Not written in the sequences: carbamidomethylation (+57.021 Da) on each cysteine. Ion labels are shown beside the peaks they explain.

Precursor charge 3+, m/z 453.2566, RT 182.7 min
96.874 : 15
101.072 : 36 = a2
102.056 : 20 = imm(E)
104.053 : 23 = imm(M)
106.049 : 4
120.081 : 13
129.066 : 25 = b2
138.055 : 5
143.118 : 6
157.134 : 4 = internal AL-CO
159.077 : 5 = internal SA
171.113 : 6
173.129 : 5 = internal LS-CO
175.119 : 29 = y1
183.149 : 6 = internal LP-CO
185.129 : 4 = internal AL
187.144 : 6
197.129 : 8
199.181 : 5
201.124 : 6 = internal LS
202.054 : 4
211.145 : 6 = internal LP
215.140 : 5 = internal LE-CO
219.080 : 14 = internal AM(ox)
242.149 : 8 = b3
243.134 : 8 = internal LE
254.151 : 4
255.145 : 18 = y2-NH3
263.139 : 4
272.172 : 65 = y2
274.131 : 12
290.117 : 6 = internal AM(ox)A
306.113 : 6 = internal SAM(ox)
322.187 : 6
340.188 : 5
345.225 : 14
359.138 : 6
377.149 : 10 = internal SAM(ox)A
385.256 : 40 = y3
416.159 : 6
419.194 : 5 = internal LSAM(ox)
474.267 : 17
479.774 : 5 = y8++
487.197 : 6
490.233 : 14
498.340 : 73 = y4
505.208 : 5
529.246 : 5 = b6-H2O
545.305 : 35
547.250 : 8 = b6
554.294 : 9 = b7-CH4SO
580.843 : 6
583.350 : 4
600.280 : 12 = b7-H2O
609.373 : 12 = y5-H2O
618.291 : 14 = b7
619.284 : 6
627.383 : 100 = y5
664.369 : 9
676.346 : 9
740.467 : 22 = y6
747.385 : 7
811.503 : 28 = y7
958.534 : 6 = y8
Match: GALSAM(ox)ALELLPR (0.99)
Modified residues: oxidation on M6
Formula: C59H104N16O18S
Matched intensity: 72%
Measured neutral mass: 1356.748 Da

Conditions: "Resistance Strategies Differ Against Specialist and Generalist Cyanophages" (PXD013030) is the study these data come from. The digesting enzyme was trypsin. The spectra come from Q Exactive, and fragmentation was by HCD.